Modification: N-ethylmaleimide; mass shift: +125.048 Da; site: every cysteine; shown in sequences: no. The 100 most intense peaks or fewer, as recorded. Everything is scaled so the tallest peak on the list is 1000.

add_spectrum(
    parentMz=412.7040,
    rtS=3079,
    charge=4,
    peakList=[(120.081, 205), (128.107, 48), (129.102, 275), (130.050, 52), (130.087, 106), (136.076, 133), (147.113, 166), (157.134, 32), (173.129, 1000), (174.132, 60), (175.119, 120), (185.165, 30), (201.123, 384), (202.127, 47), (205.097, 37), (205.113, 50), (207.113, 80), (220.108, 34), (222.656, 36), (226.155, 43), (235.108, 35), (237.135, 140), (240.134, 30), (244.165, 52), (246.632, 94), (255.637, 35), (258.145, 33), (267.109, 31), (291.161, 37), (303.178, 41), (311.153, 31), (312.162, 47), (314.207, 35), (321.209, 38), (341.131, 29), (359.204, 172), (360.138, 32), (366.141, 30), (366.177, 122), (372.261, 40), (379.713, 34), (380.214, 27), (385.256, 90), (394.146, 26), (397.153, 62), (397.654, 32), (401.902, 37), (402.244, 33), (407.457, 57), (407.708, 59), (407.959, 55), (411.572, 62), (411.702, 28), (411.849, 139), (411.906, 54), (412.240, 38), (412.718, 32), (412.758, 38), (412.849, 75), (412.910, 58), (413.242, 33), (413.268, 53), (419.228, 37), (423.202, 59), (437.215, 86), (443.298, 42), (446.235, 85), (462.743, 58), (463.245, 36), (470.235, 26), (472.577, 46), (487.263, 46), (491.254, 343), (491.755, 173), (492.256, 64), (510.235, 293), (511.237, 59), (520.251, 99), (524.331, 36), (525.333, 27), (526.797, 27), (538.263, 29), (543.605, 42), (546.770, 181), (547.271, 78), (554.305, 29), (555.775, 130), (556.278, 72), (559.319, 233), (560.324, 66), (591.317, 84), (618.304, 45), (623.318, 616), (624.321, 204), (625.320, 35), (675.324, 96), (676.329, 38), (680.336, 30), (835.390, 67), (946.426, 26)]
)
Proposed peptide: VHEATEGSIREYEK
Probability correct: 0.99
Mods: none | Monoisotopic mass: 1646.7900 Da | Error: -1.9 ppm | Cleavages seen: 8 of 13 | Taxon: Drosophila melanogaster | Measured neutral mass: 1646.787 Da
Interpreted peaks:
y1-H2O 129.102
y1-NH3 130.087
Y immonium 136.076
y1 147.113
b2 237.135
y2-H2O 258.145
b3 366.177
y6++ 419.228
b4 437.215
y7++ 462.743
y7++ iso1 463.245
y8++ 491.254
y8++ iso1 491.755
y8++ iso2 492.256
b5-H2O 520.251
b5 538.263
y9-H2O++ 546.770
y9-H2O++ iso1 547.271
y9++ 555.775
y9++ iso1 556.278
Likely interfering peptide: FGMQPSR, charge 2, m/z 411.70; its peaks: y1 175.119, b2 205.097, y3 359.204, y4 487.263, y5 618.304, y6 675.324

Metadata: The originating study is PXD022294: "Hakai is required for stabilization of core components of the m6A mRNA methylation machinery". This sample is of Drosophila melanogaster origin. Recorded for this sample: strain: S2R+; material: cells; genotype: control knockdown (lacZ dsRNA). Proteins were digested with trypsin. Fragmentation by HCD; spectra measured on Q Exactive Plus.